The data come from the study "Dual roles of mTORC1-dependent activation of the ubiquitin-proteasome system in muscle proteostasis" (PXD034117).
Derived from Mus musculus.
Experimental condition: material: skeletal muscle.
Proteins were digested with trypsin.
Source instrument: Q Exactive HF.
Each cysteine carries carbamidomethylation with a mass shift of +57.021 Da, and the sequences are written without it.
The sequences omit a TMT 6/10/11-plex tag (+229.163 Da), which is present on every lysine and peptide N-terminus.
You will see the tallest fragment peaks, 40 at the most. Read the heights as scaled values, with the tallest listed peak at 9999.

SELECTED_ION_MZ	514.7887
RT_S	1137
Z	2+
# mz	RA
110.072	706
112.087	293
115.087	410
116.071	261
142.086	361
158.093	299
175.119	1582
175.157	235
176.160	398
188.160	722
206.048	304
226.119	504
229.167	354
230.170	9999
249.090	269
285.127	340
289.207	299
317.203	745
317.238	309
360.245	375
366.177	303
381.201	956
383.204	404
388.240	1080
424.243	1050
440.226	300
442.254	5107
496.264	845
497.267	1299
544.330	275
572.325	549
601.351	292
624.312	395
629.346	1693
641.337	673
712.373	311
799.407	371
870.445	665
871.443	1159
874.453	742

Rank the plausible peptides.
SAPSGPQR
Chance of being right: 0.99

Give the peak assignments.
intact tag at 230.170, b5 at 629.346, y1 at 175.119, b2 at 388.240, b1 at 317.203, y6 at 641.337, b4 at 572.325, y3-17 at 383.204, y6-17 at 624.312, a2 at 360.245, y7 at 712.373, y4-17 at 440.226, y1-17 at 158.093, a1 at 289.207, imm(R-17) at 112.087, a5 at 601.351, a4 at 544.330

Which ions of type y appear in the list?
y1, y6 and y7.